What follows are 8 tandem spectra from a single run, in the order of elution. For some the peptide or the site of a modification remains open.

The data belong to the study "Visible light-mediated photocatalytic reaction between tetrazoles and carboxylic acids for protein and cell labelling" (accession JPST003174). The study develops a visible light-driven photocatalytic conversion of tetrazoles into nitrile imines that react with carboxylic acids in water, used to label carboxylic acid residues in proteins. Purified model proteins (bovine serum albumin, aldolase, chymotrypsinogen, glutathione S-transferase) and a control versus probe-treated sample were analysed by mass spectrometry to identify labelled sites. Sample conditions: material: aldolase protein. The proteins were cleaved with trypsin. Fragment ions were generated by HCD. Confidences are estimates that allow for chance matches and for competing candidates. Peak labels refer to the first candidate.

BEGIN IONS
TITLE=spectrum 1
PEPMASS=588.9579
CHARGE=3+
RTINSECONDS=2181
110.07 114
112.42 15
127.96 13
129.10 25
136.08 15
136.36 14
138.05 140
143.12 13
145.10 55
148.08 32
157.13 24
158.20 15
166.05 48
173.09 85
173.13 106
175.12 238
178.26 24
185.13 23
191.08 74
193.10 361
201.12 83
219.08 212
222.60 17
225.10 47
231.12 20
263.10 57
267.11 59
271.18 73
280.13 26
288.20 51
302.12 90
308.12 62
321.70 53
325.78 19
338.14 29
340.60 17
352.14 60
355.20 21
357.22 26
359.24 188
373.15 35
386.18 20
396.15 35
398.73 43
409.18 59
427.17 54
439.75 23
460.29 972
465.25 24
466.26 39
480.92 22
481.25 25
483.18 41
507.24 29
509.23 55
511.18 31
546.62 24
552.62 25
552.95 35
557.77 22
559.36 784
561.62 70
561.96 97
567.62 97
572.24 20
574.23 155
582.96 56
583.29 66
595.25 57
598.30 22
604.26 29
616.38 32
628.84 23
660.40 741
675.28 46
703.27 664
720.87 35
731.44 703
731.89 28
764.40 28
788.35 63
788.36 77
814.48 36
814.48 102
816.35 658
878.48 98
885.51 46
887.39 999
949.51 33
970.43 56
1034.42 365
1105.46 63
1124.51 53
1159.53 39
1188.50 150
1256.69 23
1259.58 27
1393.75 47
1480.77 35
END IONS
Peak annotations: {"110.07": "imm H", "136.08": "imm Y", "145.10": "internal AT-CO", "157.13": "internal IA-CO", "173.09": "internal AT", "173.13": "internal TV-CO", "175.12": "y1", "185.13": "internal IA", "191.08": "internal AM(+15.99)-CO", "193.10": "a1", "201.12": "internal TV", "219.08": "internal AM(+15.99)", "225.10": "internal SH", "267.11": "internal HE", "271.18": "y2-NH3", "280.13": "a2", "288.20": "y2", "308.12": "b2", "321.70": "y6-H2O(2+)", "352.14": "b5(2+)", "357.22": "y7-H2O(2+)", "359.24": "y3", "396.15": "internal HEE", "427.17": "b3-H2O", "439.75": "y8(2+)", "460.29": "y4", "466.26": "y9-H2O(2+)", "483.18": "internal SHEE", "559.36": "y5", "567.62": "precursor-CH4SO(3+)", "574.23": "b4", "582.96": "precursor-H2O(3+)", "583.29": "precursor-H2O(3+) 13C", "660.40": "y6", "675.28": "a5", "703.27": "b5", "731.44": "y7", "788.36": "a6", "814.48": "y8-CH4SO", "816.35": "b6", "878.48": "y8", "885.51": "y9-CH4SO", "887.39": "b7", "949.51": "y9", "970.43": "b8-CH4SO", "1034.42": "b8", "1105.46": "b9", "1188.50": "b10-H2O", "1256.69": "y12-CH4SO", "1393.75": "y13-CH4SO", "1480.77": "y14-CH4SO"}
Putative IDs:
  (+57.02)-YSHEEIAM(+15.99)ATVTALR 65%
  YSH(+57.02)EEIAM(+15.99)ATVTALR 5%
  anything else 30%
Positional isomers that this scan does not fully resolve.

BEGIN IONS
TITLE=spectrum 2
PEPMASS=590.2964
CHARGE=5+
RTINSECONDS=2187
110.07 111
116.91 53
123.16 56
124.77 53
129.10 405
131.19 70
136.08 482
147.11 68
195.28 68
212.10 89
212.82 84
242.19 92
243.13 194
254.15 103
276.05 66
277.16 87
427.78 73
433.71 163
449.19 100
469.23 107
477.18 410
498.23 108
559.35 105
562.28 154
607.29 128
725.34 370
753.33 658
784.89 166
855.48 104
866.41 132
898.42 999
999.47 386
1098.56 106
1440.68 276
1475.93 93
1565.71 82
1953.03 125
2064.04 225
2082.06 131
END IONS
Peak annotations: {"110.07": "imm H", "129.10": "y1-H2O", "136.08": "imm Y", "147.11": "y1", "212.10": "internal PN", "242.19": "internal LK", "243.13": "internal LE", "277.16": "internal IY", "433.71": "b7(2+)", "449.19": "a4", "477.18": "b4", "498.23": "b8(2+)", "607.29": "y5", "725.34": "a6", "753.33": "b6", "784.89": "y14(2+)", "866.41": "b7", "898.42": "y8", "999.47": "y9", "1440.68": "y13", "1953.03": "y18", "2064.04": "y19-H2O", "2082.06": "y19"}
Putative IDs:
  SDHHIYLEGTLLKPNMVTPGHAC(+57.02)TQK 90%

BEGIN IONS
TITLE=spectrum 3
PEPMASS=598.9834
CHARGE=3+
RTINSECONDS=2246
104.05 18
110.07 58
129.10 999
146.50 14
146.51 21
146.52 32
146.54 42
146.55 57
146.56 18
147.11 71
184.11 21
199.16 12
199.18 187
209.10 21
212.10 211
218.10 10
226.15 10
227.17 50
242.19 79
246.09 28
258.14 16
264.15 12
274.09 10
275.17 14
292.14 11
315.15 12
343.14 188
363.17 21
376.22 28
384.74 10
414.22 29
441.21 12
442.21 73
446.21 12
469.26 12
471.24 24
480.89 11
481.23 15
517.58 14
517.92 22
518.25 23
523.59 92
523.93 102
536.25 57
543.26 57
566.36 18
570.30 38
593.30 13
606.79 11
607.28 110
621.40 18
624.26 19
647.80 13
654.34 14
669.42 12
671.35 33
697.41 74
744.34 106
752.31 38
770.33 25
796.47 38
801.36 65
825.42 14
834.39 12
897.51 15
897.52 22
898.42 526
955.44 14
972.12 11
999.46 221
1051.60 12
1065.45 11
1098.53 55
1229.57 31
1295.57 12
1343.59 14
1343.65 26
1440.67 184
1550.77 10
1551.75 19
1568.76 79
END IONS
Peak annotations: {"104.05": "imm M", "110.07": "imm H", "129.10": "y1-H2O", "147.11": "y1", "184.11": "internal PN-CO", "199.18": "a2", "209.10": "internal HA", "212.10": "internal PN", "218.10": "internal NM-CO", "226.15": "internal KP", "227.17": "b2", "242.19": "internal LK", "246.09": "internal NM", "258.14": "y2-NH3", "275.17": "y2", "292.14": "internal PGH", "343.14": "internal PNM", "363.17": "internal PGHA", "376.22": "y3", "442.21": "internal PNMV", "471.24": "internal KPNM", "480.89": "y13(3+)", "481.23": "y13(3+) 13C", "523.59": "y14(3+)", "523.93": "y14(3+) 13C", "536.25": "y4", "543.26": "internal PNMVT", "566.36": "b5", "593.30": "precursor-NH3(3+)", "607.28": "y5", "624.26": "internal PGHAC(+57.02)T", "697.41": "b6", "744.34": "y6", "796.47": "b7", "801.36": "y7", "897.52": "b8", "898.42": "y8", "999.46": "y9", "1051.60": "b10", "1098.53": "y10", "1229.57": "y11", "1440.67": "y13", "1568.76": "y14"}
Putative IDs:
  LLKPNMVTPGHAC(+57.02)TQK 99%

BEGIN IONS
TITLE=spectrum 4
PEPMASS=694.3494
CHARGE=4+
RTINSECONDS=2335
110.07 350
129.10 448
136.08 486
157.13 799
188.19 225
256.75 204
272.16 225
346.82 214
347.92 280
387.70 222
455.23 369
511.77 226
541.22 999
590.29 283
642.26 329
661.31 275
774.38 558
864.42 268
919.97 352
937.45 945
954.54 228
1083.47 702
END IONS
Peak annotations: {"110.07": "imm H", "136.08": "imm Y", "157.13": "a2", "272.16": "b3", "387.70": "b7(2+)", "541.22": "y5", "590.29": "b10(2+)", "642.26": "y6", "661.31": "b6", "774.38": "b7", "937.45": "b8", "1083.47": "y10"}
Putative IDs:
  ALSDHHIYLEGTLLKPNMVTPGHAC(+57.02) 90%

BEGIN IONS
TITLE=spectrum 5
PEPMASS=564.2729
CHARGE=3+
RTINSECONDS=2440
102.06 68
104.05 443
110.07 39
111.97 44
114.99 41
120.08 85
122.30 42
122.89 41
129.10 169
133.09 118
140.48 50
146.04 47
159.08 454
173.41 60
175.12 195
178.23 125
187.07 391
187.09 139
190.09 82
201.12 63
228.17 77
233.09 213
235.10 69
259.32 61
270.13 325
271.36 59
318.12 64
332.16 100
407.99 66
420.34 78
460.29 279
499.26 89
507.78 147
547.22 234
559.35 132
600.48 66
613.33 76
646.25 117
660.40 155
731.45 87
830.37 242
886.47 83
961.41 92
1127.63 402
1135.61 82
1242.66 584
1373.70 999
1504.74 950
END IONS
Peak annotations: {"102.06": "imm E", "104.05": "imm M", "110.07": "imm H", "120.08": "imm F", "159.08": "a2", "175.12": "y1", "187.07": "b2", "201.12": "internal SL", "318.12": "b3", "499.26": "y8-NH3(2+)", "507.78": "y8(2+)", "1127.63": "y9", "1242.66": "y10", "1373.70": "y11", "1504.74": "y12"}
Putative IDs:
  GEMMDLQH(+57.02)GSLFLR 35%
  anything else 65%

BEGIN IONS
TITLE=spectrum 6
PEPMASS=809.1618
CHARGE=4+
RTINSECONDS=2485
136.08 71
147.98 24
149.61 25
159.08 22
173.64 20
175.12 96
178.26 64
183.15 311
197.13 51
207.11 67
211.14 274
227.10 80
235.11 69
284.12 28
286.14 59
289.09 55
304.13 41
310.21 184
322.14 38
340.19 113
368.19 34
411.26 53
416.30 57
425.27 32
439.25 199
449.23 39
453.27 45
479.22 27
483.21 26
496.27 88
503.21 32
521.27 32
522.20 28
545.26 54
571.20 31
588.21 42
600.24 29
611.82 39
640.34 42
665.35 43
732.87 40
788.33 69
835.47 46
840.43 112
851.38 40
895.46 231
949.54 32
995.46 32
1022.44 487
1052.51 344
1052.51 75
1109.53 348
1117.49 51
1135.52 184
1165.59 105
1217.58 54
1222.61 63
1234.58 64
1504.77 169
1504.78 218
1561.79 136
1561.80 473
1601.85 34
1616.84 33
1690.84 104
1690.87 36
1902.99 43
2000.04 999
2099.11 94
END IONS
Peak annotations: {"136.08": "imm Y", "159.08": "internal AS", "175.12": "y1", "183.15": "internal PI-CO", "197.13": "internal VP", "207.11": "a2", "211.14": "internal PI", "227.10": "internal EP", "235.11": "b2", "289.09": "internal C(+57.02)Q", "304.13": "b3-H2O", "310.21": "internal IVP", "322.14": "b3", "340.19": "internal PEI", "416.30": "y3", "439.25": "internal PIVE", "449.23": "y7(2+)", "453.27": "internal PEIL", "521.27": "y13(3+)", "611.82": "y10(2+)", "665.35": "internal PIVEPE", "732.87": "y12(2+)", "840.43": "y6", "851.38": "b7", "895.46": "y15(2+)", "995.46": "y8-NH3", "1022.44": "b9", "1109.53": "y9", "1135.52": "b10", "1222.61": "y10", "1234.58": "b11", "1561.80": "y13", "1690.84": "y14", "1902.99": "y16", "2000.04": "y17", "2099.11": "y18"}
Putative IDs:
  YASIC(+57.02)QQNGIVPIVEPEILPDGDH(+57.02)DLKR 40%
  YASIC(+57.02)QQNGIVPIVEPEILPDGD(+57.02)HDLKR 15%
  YASIC(+57.02)QQNGIVPIVEPEILPDGDHD(+57.02)LKR 15%
  anything else 30%
Positional isomers that this scan does not fully resolve.

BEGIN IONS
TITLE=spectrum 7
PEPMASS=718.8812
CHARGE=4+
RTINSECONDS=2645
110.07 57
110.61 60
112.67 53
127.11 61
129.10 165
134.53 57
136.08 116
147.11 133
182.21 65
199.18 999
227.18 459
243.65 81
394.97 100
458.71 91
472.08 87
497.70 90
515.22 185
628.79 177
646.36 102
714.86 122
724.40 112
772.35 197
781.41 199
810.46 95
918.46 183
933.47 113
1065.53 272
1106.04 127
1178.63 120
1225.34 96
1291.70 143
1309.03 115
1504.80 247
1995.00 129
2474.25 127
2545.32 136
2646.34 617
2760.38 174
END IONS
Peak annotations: {"110.07": "imm H", "129.10": "y1-H2O", "136.08": "imm Y", "147.11": "y1", "199.18": "a2", "227.18": "b2", "515.22": "internal FHET", "646.36": "y10(2+)", "724.40": "y12(2+)", "781.41": "y6", "918.46": "y7", "1065.53": "y8", "1178.63": "y9", "1291.70": "y10", "1504.80": "y13", "2474.25": "y21", "2545.32": "y22", "2646.34": "y23"}
Putative IDs:
  LLTADDRVNPC(+57.02)IGGVILFHETLYQK 90%

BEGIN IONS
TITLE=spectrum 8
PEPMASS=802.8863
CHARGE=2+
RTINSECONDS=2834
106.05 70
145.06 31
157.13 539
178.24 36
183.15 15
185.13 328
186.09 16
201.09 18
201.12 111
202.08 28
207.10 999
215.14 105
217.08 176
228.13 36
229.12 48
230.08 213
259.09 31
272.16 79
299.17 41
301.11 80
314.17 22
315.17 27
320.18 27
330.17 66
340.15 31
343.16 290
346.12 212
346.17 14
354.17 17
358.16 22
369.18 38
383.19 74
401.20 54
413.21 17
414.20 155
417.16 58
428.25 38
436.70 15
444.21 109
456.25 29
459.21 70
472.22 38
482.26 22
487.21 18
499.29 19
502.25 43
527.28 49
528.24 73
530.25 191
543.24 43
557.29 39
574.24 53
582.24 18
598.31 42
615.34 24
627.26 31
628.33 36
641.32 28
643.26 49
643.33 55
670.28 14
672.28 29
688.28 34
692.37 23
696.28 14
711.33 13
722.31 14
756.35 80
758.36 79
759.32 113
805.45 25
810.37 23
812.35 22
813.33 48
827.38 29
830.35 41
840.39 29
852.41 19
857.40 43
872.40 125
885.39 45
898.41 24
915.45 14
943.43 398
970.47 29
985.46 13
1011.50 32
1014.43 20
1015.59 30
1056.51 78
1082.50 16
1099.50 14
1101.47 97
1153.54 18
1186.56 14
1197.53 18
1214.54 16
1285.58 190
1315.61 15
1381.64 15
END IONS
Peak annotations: {"106.05": "y1", "157.13": "a2", "185.13": "b2", "186.09": "internal NA", "201.12": "internal IS", "202.08": "internal DN-CO", "207.10": "y2", "215.14": "internal IT", "217.08": "internal SE", "228.13": "internal LN", "229.12": "internal LD", "230.08": "internal DN", "259.09": "internal EE", "272.16": "b3", "299.17": "internal NAL", "301.11": "internal DNA", "320.18": "y3", "330.17": "internal ISE", "340.15": "internal ELD-H2O", "343.16": "internal LDN", "346.12": "internal SEE", "358.16": "internal ELD", "383.19": "b4-H2O", "401.20": "b4", "413.21": "internal NALN", "414.20": "internal LDNA", "444.21": "internal NDIT", "456.25": "internal LNDI", "459.21": "internal ISEE", "487.21": "internal EELD", "502.25": "a5", "530.25": "b5", "615.34": "a6", "643.33": "b6", "758.36": "b7", "872.40": "b8", "915.45": "a9", "943.43": "b9", "1056.51": "b10", "1153.54": "b11-NH3", "1186.56": "y11-H2O", "1285.58": "b12", "1315.61": "y12-H2O", "1381.64": "b13-NH3"}
Putative IDs:
  AISEELDNALNDITS 99%